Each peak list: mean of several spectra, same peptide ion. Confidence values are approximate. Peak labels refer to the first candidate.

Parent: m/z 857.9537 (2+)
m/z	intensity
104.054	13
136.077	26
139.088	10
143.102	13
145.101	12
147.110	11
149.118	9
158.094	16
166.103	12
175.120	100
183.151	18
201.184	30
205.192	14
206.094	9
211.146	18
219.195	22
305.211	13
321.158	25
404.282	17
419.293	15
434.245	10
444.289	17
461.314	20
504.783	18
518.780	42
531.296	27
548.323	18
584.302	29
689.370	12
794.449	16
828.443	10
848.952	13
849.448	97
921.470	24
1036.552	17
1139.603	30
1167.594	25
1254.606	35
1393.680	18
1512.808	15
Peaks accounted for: 175.12 y1; 548.32 y4; 921.47 y8; 1254.61 y11; 461.31 b1; 794.45 b4; 1036.55 b7; 518.78 b7 2+; 1167.59 b8; 584.30 b8 2+; 689.37 b10 2+; 158.09 y1-NH3; 321.16 y2-NH3; 434.25 y3-NH3; 531.30 y4-NH3; 1139.60 a8; 848.95 p-H2O 2+; 849.45 p-NH3 2+; 183.15 int(PL-CO); 211.15 int(PL); 104.05 immonium M; 136.08 immonium Y; 305.21 intact tag
Proposed peptide: (+304.21)-RGFEGGQMPLYR 99%
Modified residues: an iTRAQ 8-plex tag on the N-terminus
Monoisotopic mass: 1713.8928 Da
Protein match: Large ribosomal subunit protein uL15 (rplO, P02413)
Location: 48-59
Taxon: Escherichia coli
Stretches of unproven order: G2-E4, G5-Q7, P9-L10

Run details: Organism(s): Escherichia coli. Method used for fragmentation: HCD.